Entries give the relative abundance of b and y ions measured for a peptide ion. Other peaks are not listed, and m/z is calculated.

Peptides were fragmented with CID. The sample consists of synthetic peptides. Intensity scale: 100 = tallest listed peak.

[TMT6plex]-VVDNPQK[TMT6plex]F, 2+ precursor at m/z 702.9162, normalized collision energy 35
m_z 329.239, I 14, label b(1)
m_z 428.307, I 9, label b(2)
m_z 489.266, I 1, label y(6)++
m_z 523.344, I 9, label y(2)
m_z 543.334, I 100, label b(3)
m_z 620.377, I 45, label b(7)++
m_z 651.403, I 4, label y(3)
m_z 657.377, I 24, label b(4)
m_z 748.456, I 32, label y(4)
m_z 754.430, I 2, label b(5)
m_z 862.498, I 87, label y(5)
m_z 882.488, I 5, label b(6)
m_z 977.525, I 17, label y(6)
m_z 1076.594, I 20, label y(7)

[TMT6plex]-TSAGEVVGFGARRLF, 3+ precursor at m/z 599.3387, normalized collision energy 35
m_z 279.170, I 2, label y(2)
m_z 331.218, I 4, label b(1)
m_z 360.219, I 4, label y(6)++
m_z 418.250, I 4, label b(2)
m_z 433.753, I 4, label y(7)++
m_z 435.271, I 8, label y(3)
m_z 462.264, I 4, label y(8)++
m_z 489.287, I 11, label b(3)
m_z 511.798, I 4, label y(9)++
m_z 546.308, I 12, label b(4)
m_z 561.333, I 88, label y(10)++
m_z 625.854, I 2, label y(11)++
m_z 654.365, I 10, label y(12)++
m_z 662.410, I 1, label y(5)
m_z 675.351, I 100, label b(5)
m_z 681.372, I 8, label b(12)++
m_z 689.883, I 20, label y(13)++
m_z 719.431, I 3, label y(6)
m_z 733.399, I 37, label y(14)++
m_z 759.423, I 7, label b(13)++
m_z 774.419, I 68, label b(6)
m_z 815.965, I 1, label b(14)++
m_z 866.500, I 2, label y(7)
m_z 873.488, I 12, label b(7)
m_z 923.521, I 5, label y(8)
m_z 930.509, I 13, label b(8)
m_z 1022.589, I 2, label y(9)

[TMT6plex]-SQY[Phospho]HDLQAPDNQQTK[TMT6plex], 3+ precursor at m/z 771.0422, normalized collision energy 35
m_z 303.195, I 2, label y(3)++
m_z 317.202, I 1, label b(1)
m_z 367.224, I 2, label y(4)++
m_z 376.276, I 19, label y(1)
m_z 413.178, I 5, label b(4)++
m_z 424.245, I 1, label y(5)++
m_z 445.261, I 3, label b(2)
m_z 470.692, I 25, label b(5)++
m_z 477.323, I 22, label y(2)
m_z 527.234, I 21, label b(6)++
m_z 530.285, I 32, label y(7)++
m_z 565.804, I 18, label y(8)++
m_z 591.263, I 83, label b(7)++
m_z 605.382, I 22, label y(3)
m_z 626.782, I 100, label b(8)++
m_z 629.833, I 8, label y(9)++
m_z 675.308, I 12, label b(9)++
m_z 686.375, I 35, label y(10)++
m_z 688.290, I 10, label b(3)
m_z 732.822, I 66, label b(10)++
m_z 733.441, I 68, label y(4)
m_z 743.889, I 27, label y(11)++
m_z 789.843, I 12, label b(11)++
m_z 825.349, I 7, label b(4)
m_z 847.484, I 23, label y(5)
m_z 853.872, I 20, label b(12)++
m_z 917.902, I 22, label b(13)++
m_z 933.933, I 4, label y(13)++
m_z 940.376, I 10, label b(5)
m_z 962.510, I 6, label y(6)
m_z 968.425, I 5, label b(14)++
m_z 997.962, I 3, label y(14)++
m_z 1053.460, I 10, label b(6)
m_z 1059.563, I 48, label y(7)
m_z 1130.600, I 13, label y(8)
m_z 1181.519, I 14, label b(7)
m_z 1252.556, I 24, label b(8)
m_z 1258.659, I 2, label y(9)
m_z 1371.743, I 2, label y(10)

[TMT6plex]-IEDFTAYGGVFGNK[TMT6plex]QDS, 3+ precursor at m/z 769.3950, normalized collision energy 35
m_z 343.254, I 4, label b(1)
m_z 349.135, I 7, label y(3)
m_z 439.232, I 2, label y(6)++
m_z 472.297, I 2, label b(2)
m_z 512.767, I 19, label y(7)++
m_z 562.301, I 4, label y(8)++
m_z 587.324, I 4, label b(3)
m_z 590.812, I 7, label y(9)++
m_z 619.322, I 18, label y(10)++
m_z 700.854, I 21, label y(11)++
m_z 706.393, I 14, label y(4)
m_z 734.392, I 100, label b(4)
m_z 736.373, I 18, label y(12)++
m_z 786.896, I 4, label y(13)++
m_z 820.436, I 18, label y(5)
m_z 835.440, I 5, label b(5)
m_z 860.431, I 16, label y(14)++
m_z 877.458, I 46, label y(6)
m_z 906.477, I 21, label b(6)
m_z 917.944, I 4, label y(15)++
m_z 979.525, I 89, label b(14)++
m_z 982.465, I 7, label y(16)++
m_z 1024.526, I 30, label y(7)
m_z 1043.554, I 9, label b(15)++
m_z 1069.540, I 11, label b(7)
m_z 1101.068, I 2, label b(16)++
m_z 1126.562, I 7, label b(8)
m_z 1183.583, I 18, label b(9)
m_z 1237.637, I 4, label y(10)
m_z 1282.652, I 12, label b(10)

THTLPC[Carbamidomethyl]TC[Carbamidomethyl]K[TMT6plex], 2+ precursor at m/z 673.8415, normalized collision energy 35
m_z 239.114, I 18, label b(2)
m_z 340.162, I 14, label b(3)
m_z 355.668, I 1, label b(6)++
m_z 376.276, I 14, label y(1)
m_z 399.196, I 2, label y(4)++
m_z 447.722, I 9, label y(5)++
m_z 453.246, I 14, label b(4)
m_z 486.207, I 3, label b(8)++
m_z 504.264, I 5, label y(6)++
m_z 536.306, I 7, label y(2)
m_z 550.298, I 5, label b(5)
m_z 554.788, I 4, label y(7)++
m_z 623.318, I 7, label y(8)++
m_z 637.354, I 20, label y(3)
m_z 797.385, I 2, label y(4)
m_z 811.377, I 2, label b(7)
m_z 894.438, I 100, label y(5)
m_z 971.407, I 2, label b(8)
m_z 1007.522, I 15, label y(6)
m_z 1108.569, I 17, label y(7)

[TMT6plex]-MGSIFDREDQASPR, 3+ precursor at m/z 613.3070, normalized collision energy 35
m_z 272.172, I 3, label y(2)
m_z 359.204, I 4, label y(3)
m_z 361.211, I 3, label b(1)
m_z 401.688, I 5, label y(7)++
m_z 418.232, I 2, label b(2)
m_z 430.241, I 4, label y(4)
m_z 479.739, I 48, label y(8)++
m_z 505.264, I 9, label b(3)
m_z 518.776, I 7, label b(7)++
m_z 537.252, I 3, label y(9)++
m_z 558.299, I 47, label y(5)
m_z 583.297, I 6, label b(8)++
m_z 618.348, I 6, label b(4)
m_z 640.811, I 100, label b(9)++
m_z 667.328, I 2, label y(11)++
m_z 673.326, I 8, label y(6)
m_z 704.840, I 6, label b(10)++
m_z 739.355, I 10, label y(13)++
m_z 740.359, I 11, label b(11)++
m_z 765.417, I 10, label b(5)
m_z 783.875, I 21, label b(12)++
m_z 802.369, I 10, label y(7)
m_z 832.401, I 9, label b(13)++
m_z 880.444, I 28, label b(6)

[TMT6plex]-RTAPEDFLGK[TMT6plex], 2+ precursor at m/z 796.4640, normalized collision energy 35
m_z 376.276, I 8, label y(1)
m_z 386.271, I 6, label b(1)
m_z 404.742, I 2, label y(5)++
m_z 433.297, I 12, label y(2)
m_z 450.243, I 2, label b(6)++
m_z 469.263, I 2, label y(6)++
m_z 487.319, I 2, label b(2)
m_z 546.381, I 4, label y(3)
m_z 558.356, I 6, label b(3)
m_z 693.450, I 100, label y(4)
m_z 784.451, I 11, label b(5)
m_z 808.477, I 12, label y(5)
m_z 899.478, I 95, label b(6)
m_z 937.519, I 1, label y(6)
m_z 1034.572, I 13, label y(7)
m_z 1046.547, I 3, label b(7)
m_z 1105.609, I 7, label y(8)
m_z 1159.631, I 4, label b(8)
m_z 1206.657, I 10, label y(9)
m_z 1216.652, I 5, label b(9)

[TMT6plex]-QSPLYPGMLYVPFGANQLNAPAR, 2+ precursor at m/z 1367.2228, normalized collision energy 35
m_z 414.246, I 1, label y(4)
m_z 445.261, I 8, label b(2)
m_z 528.289, I 2, label y(5)
m_z 542.314, I 2, label b(3)
m_z 628.331, I 3, label y(12)++
m_z 641.373, I 2, label y(6)
m_z 655.398, I 21, label b(4)
m_z 759.397, I 4, label y(14)++
m_z 769.432, I 2, label y(7)
m_z 818.461, I 56, label b(5)
m_z 881.459, I 2, label y(16)++
m_z 883.474, I 3, label y(8)
m_z 915.514, I 2, label b(6)
m_z 954.512, I 3, label y(9)
m_z 958.496, I 2, label y(18)++
m_z 972.535, I 4, label b(7)
m_z 1011.533, I 9, label y(10)
m_z 1040.028, I 2, label y(19)++
m_z 1096.570, I 1, label y(20)++
m_z 1103.576, I 11, label b(8)
m_z 1145.096, I 3, label y(21)++
m_z 1158.601, I 4, label y(11)
m_z 1188.612, I 4, label y(22)++
m_z 1216.660, I 10, label b(9)
m_z 1255.654, I 100, label y(12)
m_z 1354.723, I 6, label y(13)
m_z 1379.723, I 16, label b(10)
m_z 1478.792, I 37, label b(11)
m_z 1517.786, I 15, label y(14)
m_z 1630.870, I 10, label y(15)
m_z 1722.913, I 2, label b(13)
m_z 1761.911, I 3, label y(16)
m_z 1818.932, I 5, label y(17)
m_z 1850.971, I 1, label b(15)
m_z 1915.985, I 82, label y(18)

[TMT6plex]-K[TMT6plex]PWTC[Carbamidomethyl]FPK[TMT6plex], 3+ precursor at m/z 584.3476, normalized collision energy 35
m_z 188.642, I 2, label y(1)++
m_z 237.168, I 2, label y(2)++
m_z 294.218, I 14, label b(1)++
m_z 310.702, I 1, label y(3)++
m_z 342.744, I 2, label b(2)++
m_z 376.276, I 16, label y(1)
m_z 435.784, I 15, label b(3)++
m_z 473.328, I 100, label y(2)
m_z 486.308, I 17, label b(4)++
m_z 566.323, I 52, label b(5)++
m_z 587.428, I 7, label b(1)
m_z 620.397, I 17, label y(3)
m_z 639.857, I 46, label b(6)++
m_z 688.383, I 1, label b(7)++
m_z 780.428, I 18, label y(4)
m_z 870.560, I 2, label b(3)
m_z 881.475, I 17, label y(5)
m_z 971.608, I 2, label b(4)
m_z 1067.555, I 2, label y(6)
m_z 1131.639, I 2, label b(5)
m_z 1164.607, I 23, label y(7)
m_z 1278.707, I 4, label b(6)

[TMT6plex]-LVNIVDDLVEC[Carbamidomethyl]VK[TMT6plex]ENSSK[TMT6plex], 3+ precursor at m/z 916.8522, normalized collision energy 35
m_z 343.254, I 32, label b(1)
m_z 376.276, I 11, label y(1)
m_z 442.323, I 32, label b(2)
m_z 463.308, I 11, label y(2)
m_z 550.340, I 15, label y(3)
m_z 556.366, I 47, label b(3)
m_z 575.845, I 19, label y(6)++
m_z 625.379, I 11, label y(7)++
m_z 664.383, I 36, label y(4)
m_z 669.450, I 45, label b(4)
m_z 705.395, I 58, label y(8)++
m_z 768.518, I 28, label b(5)
m_z 769.916, I 36, label y(9)++
m_z 793.425, I 28, label y(5)
m_z 819.450, I 21, label y(10)++
m_z 875.992, I 96, label y(11)++
m_z 883.545, I 64, label b(6)
m_z 933.506, I 66, label y(12)++
m_z 978.566, I 45, label b(13)++
m_z 991.019, I 32, label y(13)++
m_z 998.572, I 83, label b(7)
m_z 1040.553, I 58, label y(14)++
m_z 1043.087, I 47, label b(14)++
m_z 1097.095, I 30, label y(15)++
m_z 1100.108, I 26, label b(15)++
m_z 1111.656, I 25, label b(8)
m_z 1143.624, I 17, label b(16)++
m_z 1150.683, I 26, label y(6)
m_z 1154.117, I 100, label y(16)++
m_z 1187.140, I 8, label b(17)++
m_z 1203.651, I 47, label y(17)++
m_z 1210.724, I 25, label b(9)
m_z 1249.752, I 9, label y(7)
m_z 1339.767, I 23, label b(10)
m_z 1409.782, I 9, label y(8)
m_z 1499.798, I 6, label b(11)
m_z 1538.825, I 15, label y(9)
m_z 1598.866, I 6, label b(12)
m_z 1637.893, I 6, label y(10)
m_z 1750.977, I 2, label y(11)
m_z 1981.031, I 2, label y(13)

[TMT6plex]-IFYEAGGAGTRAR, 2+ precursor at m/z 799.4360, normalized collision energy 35
m_z 246.156, I 2, label y(2)
m_z 316.185, I 2, label y(6)++
m_z 343.254, I 29, label b(1)
m_z 344.696, I 2, label y(7)++
m_z 402.257, I 2, label y(3)
m_z 473.247, I 2, label y(10)++
m_z 490.323, I 24, label b(2)
m_z 503.305, I 2, label y(4)
m_z 554.778, I 1, label y(11)++
m_z 560.326, I 4, label y(5)
m_z 628.313, I 13, label y(12)++
m_z 631.363, I 3, label y(6)
m_z 653.386, I 21, label b(3)
m_z 676.862, I 17, label b(11)++
m_z 688.385, I 7, label y(7)
m_z 712.380, I 37, label b(12)++
m_z 745.406, I 61, label y(8)
m_z 782.429, I 100, label b(4)
m_z 816.443, I 34, label y(9)
m_z 853.466, I 17, label b(5)
m_z 910.487, I 11, label b(6)
m_z 945.486, I 7, label y(10)
m_z 967.509, I 10, label b(7)
m_z 1038.546, I 12, label b(8)
m_z 1095.567, I 6, label b(9)
m_z 1108.549, I 10, label y(11)
m_z 1196.615, I 8, label b(10)
m_z 1255.618, I 14, label y(12)
m_z 1352.716, I 8, label b(11)
m_z 1423.753, I 20, label b(12)

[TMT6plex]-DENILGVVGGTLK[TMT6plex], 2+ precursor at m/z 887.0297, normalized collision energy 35
m_z 345.197, I 89, label b(1)
m_z 376.276, I 94, label y(1)
m_z 474.240, I 11, label b(2)
m_z 489.360, I 34, label y(2)
m_z 536.850, I 3, label y(9)++
m_z 588.283, I 23, label b(3)
m_z 590.407, I 17, label y(3)
m_z 593.392, I 9, label y(10)++
m_z 647.429, I 23, label y(4)
m_z 701.367, I 57, label b(4)
m_z 704.450, I 100, label y(5)
m_z 714.935, I 11, label y(12)++
m_z 803.519, I 80, label y(6)
m_z 814.451, I 71, label b(5)
m_z 871.472, I 49, label b(6)
m_z 902.587, I 17, label y(7)
m_z 959.609, I 94, label y(8)
m_z 970.541, I 63, label b(7)
m_z 1069.609, I 66, label b(8)
m_z 1072.693, I 51, label y(9)
m_z 1126.631, I 9, label b(9)
m_z 1183.652, I 14, label b(10)
m_z 1185.777, I 14, label y(10)
m_z 1284.700, I 11, label b(11)
m_z 1299.820, I 17, label y(11)
m_z 1397.784, I 26, label b(12)
m_z 1428.862, I 97, label y(12)